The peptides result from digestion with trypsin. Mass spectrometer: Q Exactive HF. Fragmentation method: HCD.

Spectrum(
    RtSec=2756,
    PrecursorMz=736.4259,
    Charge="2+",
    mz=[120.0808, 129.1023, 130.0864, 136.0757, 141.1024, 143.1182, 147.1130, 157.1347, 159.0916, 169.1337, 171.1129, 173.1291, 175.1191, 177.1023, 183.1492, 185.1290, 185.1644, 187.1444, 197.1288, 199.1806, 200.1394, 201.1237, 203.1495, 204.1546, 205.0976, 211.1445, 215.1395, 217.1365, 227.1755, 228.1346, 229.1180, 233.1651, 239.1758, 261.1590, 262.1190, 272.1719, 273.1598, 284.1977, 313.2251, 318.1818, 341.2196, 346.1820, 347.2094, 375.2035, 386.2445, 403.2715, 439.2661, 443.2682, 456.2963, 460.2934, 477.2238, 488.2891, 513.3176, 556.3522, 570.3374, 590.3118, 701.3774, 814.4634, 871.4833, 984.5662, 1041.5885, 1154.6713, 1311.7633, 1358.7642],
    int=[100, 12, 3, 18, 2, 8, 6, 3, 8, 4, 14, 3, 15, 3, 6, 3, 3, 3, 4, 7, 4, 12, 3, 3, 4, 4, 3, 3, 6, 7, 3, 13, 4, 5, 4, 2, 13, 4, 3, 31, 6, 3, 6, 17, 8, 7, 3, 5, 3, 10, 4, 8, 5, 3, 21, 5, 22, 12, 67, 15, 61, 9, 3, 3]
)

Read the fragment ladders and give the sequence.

The neutral mass is 1470.837 Da for the 2+ precursor at m/z 736.4259.

Stepping through the y ions from the C-terminus, beginning from water plus a proton (19.018):
y1 175.1191: +156.1013 = R
y 456.2963: +281.1772 = residues left unassigned
y 513.3176: +57.0213 = G
y 570.3374: +57.0198 = G
y 701.3774: +131.0400 = M
y 814.4634: +113.0860 = L/I
y 871.4833: +57.0199 = G
y 984.5662: +113.0829 = L/I
y 1041.5885: +57.0223 = G
y 1154.6713: +113.0828 = L/I
y 1358.7642: +204.0929 = a gap that may be F + G (this step gives no order)
From: last y ion; to: whole peptide (MH+); difference: 113.08 = L/I

Reading the b ions from the N-terminus, with a proton (1.007) as the start:
b2 171.1129: +170.1056 = a gap that may be A + V, or G + L/I (this step gives no order)
b3 318.1818: +147.0689 = F
b5 488.2891: +170.1073 = a gap that may be A + V, or G + L/I (this step gives no order)

The complement of y 1358.7642 lies 57.03 from b 171.1129: G

These singly charged ions give only part of the sequence: LGFLGLGLMGG<281.1772>R. Read L as L or I.

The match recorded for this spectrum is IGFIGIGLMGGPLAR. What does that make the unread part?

The gap of 281.1772 is PLA, calculated 281.174.
Total: 1470.838 Da calculated, 1470.837 Da from the precursor.

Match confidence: secure, 99%
Ions assigned:
- Imm-F, 120.08
- y9, 871.48
- y11, 1041.59
- b3, 318.18
- y7, 701.38
- y6, 570.34
- internal GFIG, 375.20
- y1, 175.12
- y10, 984.57
- b2, 171.11
- internal FI-CO, 233.17
- y8, 814.46
- a5, 460.29
- y12, 1154.67
- a2, 143.12
- b5, 488.29
- internal GIG, 228.13
- internal PL-CO, 183.15
- internal IGIG, 341.22
- y5, 513.32
- internal FI, 261.16
- internal IGI, 284.20
- internal PL, 211.14
- internal GF, 205.10
- internal GF-CO, 177.10
- y14, 1358.76
- y4, 456.30
- y4-NH3, 439.27
- internal LA, 185.13
- internal LA-CO, 157.13